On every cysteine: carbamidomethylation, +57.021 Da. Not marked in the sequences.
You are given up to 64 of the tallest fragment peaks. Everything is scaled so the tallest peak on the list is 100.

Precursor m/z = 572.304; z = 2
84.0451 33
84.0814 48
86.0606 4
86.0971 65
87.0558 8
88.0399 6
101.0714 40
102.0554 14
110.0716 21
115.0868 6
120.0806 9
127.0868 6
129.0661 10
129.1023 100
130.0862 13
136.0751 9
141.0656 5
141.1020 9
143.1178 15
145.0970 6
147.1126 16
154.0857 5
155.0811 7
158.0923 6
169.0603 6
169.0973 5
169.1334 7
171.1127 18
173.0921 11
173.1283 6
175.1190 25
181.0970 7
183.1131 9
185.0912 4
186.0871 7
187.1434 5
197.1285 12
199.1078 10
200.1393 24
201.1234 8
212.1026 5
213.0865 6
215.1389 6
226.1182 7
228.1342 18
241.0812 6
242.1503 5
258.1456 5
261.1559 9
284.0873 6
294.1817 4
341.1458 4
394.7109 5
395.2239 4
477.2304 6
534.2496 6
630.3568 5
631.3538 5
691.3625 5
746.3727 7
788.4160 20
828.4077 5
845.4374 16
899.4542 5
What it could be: none found

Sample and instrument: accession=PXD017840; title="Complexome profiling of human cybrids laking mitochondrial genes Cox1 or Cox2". This sample is of Homo sapiens origin. Sample details: run type: fraction series; strain: 143B osteosarcoma-derived cybrid; genotype: lacking mitochondrial MT-CO1 (Cox1); extract: blue-native gel slice, in-gel tryptic digest; fraction: 37. Proteins were proteolysed with trypsin. For these measurements the instrument was Q Exactive and fragmentation was done by HCD.